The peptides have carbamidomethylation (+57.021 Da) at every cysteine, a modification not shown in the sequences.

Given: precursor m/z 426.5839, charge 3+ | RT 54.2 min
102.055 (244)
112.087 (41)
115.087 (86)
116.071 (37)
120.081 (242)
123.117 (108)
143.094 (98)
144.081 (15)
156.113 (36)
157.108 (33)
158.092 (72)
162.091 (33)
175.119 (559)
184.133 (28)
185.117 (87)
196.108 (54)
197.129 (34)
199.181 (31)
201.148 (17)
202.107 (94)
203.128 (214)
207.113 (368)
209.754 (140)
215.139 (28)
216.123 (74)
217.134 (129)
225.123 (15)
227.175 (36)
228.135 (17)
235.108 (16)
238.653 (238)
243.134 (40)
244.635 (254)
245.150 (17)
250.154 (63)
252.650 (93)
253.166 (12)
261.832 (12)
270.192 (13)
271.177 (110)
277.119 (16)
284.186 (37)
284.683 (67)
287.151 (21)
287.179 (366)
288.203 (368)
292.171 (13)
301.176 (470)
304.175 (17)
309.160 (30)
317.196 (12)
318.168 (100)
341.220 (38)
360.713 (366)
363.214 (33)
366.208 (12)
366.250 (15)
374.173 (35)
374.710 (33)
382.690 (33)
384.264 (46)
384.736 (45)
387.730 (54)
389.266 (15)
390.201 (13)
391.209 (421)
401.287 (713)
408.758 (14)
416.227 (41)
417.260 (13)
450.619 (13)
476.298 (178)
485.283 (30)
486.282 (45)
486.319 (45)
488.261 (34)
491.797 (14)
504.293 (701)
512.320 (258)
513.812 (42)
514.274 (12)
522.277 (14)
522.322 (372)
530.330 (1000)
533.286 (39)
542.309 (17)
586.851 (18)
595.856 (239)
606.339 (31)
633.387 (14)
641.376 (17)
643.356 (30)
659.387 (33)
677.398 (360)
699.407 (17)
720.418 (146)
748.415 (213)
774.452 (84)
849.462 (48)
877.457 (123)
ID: SFRLPFELLR
Conf.: very strong, 99%
Formula: C61H96N16O14; Matched intensity: 71%; Bonds covered: 9 of 9; Protein match: DUF971 domain-containing protein (H16_A0444, Q0KEH7); Location: 32-41; Taxon: Cupriavidus necator; Measured neutral mass: 1276.730 Da; Order not fixed by the main ion series: none
Ions assigned:
mz,ion
102.06,imm. E
112.09,imm. R-NH3
120.08,imm. F
157.11,y1-H2O
158.09,y1-NH3
175.12,y1
196.11,b3++
199.18,LL-CO internal
201.15,y3++
207.11,a2
215.14,EL-CO internal
225.12,EL-H2O internal
227.18,LL internal
235.11,b2
243.13,EL internal
252.65,b4++
270.19,y2-H2O
271.18,y2-NH3
277.12,FE internal
288.20,y2
292.17,b5-H2O++
301.18,b5++
304.18,FR internal
363.21,a3
374.17,PFE internal
374.71,b6++
384.26,y3-NH3
387.73,y6++
390.20,FEL internal
391.21,b3
401.29,y3
417.26,FRL internal
476.30,a4
486.28,b4-H2O
504.29,b4
512.32,y4-H2O
513.81,y8-NH3++
522.32,y8++
530.33,y4
586.85,y9-H2O++
595.86,y9++
659.39,y5-H2O
677.40,y5
720.42,a6
748.42,b6
774.45,y6
849.46,a7
877.46,b7

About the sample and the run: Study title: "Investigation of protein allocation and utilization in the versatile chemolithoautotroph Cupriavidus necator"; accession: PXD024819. Source species: Cupriavidus necator H16. Sample details: strain: H16 (DSM 428); genome: GCA_000009285.2; material: whole cells; setting: chemostat steady state; medium: minimal medium, ammonium limitation (fructose carbon source); dilution rate: 0.20 per hour. Digestion was done with trypsin. Instrument: Q Exactive HF, HCD.